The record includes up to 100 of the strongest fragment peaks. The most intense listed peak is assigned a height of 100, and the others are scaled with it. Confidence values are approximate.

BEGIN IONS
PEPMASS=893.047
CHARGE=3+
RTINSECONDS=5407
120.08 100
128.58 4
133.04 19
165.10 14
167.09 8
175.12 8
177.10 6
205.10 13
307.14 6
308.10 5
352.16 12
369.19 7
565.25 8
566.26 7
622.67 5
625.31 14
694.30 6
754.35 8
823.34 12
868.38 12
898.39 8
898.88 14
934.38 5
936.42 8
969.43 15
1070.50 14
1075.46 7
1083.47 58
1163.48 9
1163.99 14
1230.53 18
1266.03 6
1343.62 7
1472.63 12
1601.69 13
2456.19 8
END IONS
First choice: FGFC(+57.02)PMAAH(+57.02)EEIC(+57.02)TTNEGVMYR (confidence 85%)
Modified residues: carbamidomethylation on C4, carbamidomethylation on H9 and carbamidomethylation on C13; Elemental formula: C114H169N31O36S4; Calculated mass: 2676.1229 Da; Intensity explained: 74%; Bond coverage: 14 of 21; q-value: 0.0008; From protein: Fibronectin (FN1, P02751); Residues: 458-479; Organism: Homo sapiens; Observed mass: 2676.119 Da; Order not fixed by the main ion series: F1-G2, P5-A8, G18-Y21
Labelled peaks: immonium F = 120.08; immonium C(cam) = 133.04; y1 = 175.12; a2 = 177.10; b2 = 205.10; int(FC(+57.02)) = 308.10; b3 = 352.16; int(H(+57.02)EEI) = 566.26; y5 = 625.31; int(PMAAH(+57.02)E) = 694.30; y6 = 754.35; y7 = 868.38; y14²⁺ = 898.39; y8 = 969.43; y9 = 1070.50; y18²⁺ = 1083.47; y19²⁺ = 1163.48; y10 = 1230.53; y11 = 1343.62; y12 = 1472.63; y13 = 1601.69

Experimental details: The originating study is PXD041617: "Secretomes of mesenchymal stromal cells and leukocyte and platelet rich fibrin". Derived from Homo sapiens. The proteins had been digested by trypsin. Fragmentation: HCD; instrument: LTQ Orbitrap Elite.